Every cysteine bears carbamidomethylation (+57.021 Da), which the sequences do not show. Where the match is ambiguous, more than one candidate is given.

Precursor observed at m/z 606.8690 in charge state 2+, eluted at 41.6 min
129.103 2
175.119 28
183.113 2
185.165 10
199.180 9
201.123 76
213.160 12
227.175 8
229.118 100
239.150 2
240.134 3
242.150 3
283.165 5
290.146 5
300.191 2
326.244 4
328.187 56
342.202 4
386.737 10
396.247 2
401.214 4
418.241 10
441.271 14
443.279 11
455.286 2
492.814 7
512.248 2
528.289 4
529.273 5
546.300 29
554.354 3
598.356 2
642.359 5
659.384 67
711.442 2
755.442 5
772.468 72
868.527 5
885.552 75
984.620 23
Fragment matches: 175.12 (y1), 185.17 (int LV-CO), 199.18 (int LL-CO), 201.12 (a2), 213.16 (int LV), 227.18 (int LL), 229.12 (b2), 242.15 (int LQ), 290.15 (y2), 300.19 (a3), 326.24 (int LVL), 328.19 (b3), 386.74 (y6^2), 401.21 (y3-NH3), 418.24 (y3), 441.27 (b4), 443.28 (y7^2), 492.81 (y8^2), 528.29 (y4-H2O), 529.27 (y4-NH3), 546.30 (y4), 554.35 (b5), 598.36 (p-NH3^2), 642.36 (y5-NH3), 659.38 (y5), 755.44 (y6-NH3), 772.47 (y6), 868.53 (y7-NH3), 885.55 (y7), 984.62 (y8)
Candidate: DLVLLLQKDR, 99%
Modifications: none | Chemical formula: C54H97N15O16 | Monoisotopic mass: 1211.7238 Da | Precursor mass error: -0.3 ppm | Backbone bonds with an ion: 8 of 9 | Residues the ladder does not order: D1-L2

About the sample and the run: Sample conditions: run type: standard. Fragment ions were generated by HCD. These are synthetic peptides, not a digest.